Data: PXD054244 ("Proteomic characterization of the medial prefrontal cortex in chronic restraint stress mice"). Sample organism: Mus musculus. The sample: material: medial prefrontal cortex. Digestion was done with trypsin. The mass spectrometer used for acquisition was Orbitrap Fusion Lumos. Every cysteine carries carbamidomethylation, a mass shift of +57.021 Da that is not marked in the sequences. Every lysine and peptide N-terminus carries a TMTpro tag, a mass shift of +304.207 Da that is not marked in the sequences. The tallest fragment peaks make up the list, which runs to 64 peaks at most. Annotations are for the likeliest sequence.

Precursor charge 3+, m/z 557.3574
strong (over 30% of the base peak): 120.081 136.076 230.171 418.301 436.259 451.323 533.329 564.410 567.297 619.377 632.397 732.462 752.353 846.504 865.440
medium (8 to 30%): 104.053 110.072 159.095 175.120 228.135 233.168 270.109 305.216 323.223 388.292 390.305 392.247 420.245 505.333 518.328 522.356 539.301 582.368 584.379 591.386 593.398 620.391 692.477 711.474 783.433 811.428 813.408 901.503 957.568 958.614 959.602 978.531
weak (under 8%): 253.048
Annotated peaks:
| m/z | ion |
|---|---|
| 451.323 | y1 +K |
| 564.410 | y2 +L |
| 711.474 | y3 +F |
| 392.247 | b1 +S |
| 505.333 | b2 +L |
| 619.377 | b3 +N |
| 732.462 | b4 +L |
| 846.504 | b5 +N |
| 591.386 | a3 |
| 120.081 | imm(F) |
| 305.216 | intact tag |
Putative peptide: SLNLNIFLK (near certain)
Precursor error: +4.8 ppm; Explained intensity: 37%; Bond coverage: 8 of 8; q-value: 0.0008; Measured neutral mass: 1669.050 Da; Residues whose order the peaks leave open: none